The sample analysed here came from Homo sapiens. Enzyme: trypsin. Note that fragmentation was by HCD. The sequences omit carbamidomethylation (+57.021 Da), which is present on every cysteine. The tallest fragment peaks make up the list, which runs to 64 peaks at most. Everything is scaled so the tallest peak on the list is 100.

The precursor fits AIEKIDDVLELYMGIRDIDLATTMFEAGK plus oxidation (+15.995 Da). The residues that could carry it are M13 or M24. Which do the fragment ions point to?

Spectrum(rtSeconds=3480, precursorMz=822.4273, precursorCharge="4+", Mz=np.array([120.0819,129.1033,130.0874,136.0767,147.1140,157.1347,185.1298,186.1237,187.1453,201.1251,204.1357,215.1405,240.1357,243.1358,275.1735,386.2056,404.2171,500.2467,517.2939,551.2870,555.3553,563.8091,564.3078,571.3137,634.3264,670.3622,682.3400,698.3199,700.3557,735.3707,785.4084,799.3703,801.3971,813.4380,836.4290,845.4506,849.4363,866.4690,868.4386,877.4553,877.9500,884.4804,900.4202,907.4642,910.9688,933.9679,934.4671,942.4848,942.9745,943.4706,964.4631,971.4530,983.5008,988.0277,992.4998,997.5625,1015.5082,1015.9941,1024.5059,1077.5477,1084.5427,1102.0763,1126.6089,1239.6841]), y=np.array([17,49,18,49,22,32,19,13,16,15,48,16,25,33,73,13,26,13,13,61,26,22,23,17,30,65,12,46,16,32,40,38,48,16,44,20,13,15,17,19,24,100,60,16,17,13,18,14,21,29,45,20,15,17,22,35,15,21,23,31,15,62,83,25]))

M24 bears the modification, and the peptide is AIEKIDDVLELYMGIRDIDLATTM[Oxidation]FEAGK. The observation of y6 at 698.3199, y8 at 900.4202 and b19^2 at 1102.0763 is consistent with M24 and inconsistent with M13.

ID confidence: confident, 99%
Ions assigned: 120.08 is F immonium, 129.10 is y1-H2O, 130.09 is y1-NH3, 136.08 is Y immonium, 147.11 is y1, 157.13 is a2, 185.13 is b2, 186.12 is y2-H2O, 204.14 is y2, 215.14 is int. IE-CO, 243.14 is int. IE, 275.17 is y3, 386.21 is y4-H2O, 404.22 is y4, 500.25 is int. RDID, 551.29 is y5, 555.36 is b5, 563.81 is b10^2, 564.31 is b10^2 13C, 634.33 is y6-CH4SO, 698.32 is y6, 735.37 is y7-CH4SO, 785.41 is b7, 799.37 is y7, 845.45 is y16-CH4SO^2, 866.47 is b8-H2O, 868.44 is y16-H2O^2, 877.46 is y16^2, 877.95 is y16^2 13C, 884.48 is b8, 900.42 is y8, 907.46 is y9-CH4SO, 910.97 is y17-CH4SO^2, 933.97 is y17-H2O^2, 934.47 is y17-NH3^2, 942.97 is y17^2, 943.47 is y17^2 13C, 971.45 is y9, 988.03 is b17^2, 992.50 is y18-CH4SO^2, 997.56 is b9, 1015.51 is y18-H2O^2, 1015.99 is y18-NH3^2, 1024.51 is y18^2, 1084.54 is y10, 1102.08 is b19^2, 1126.61 is b10, 1239.68 is b11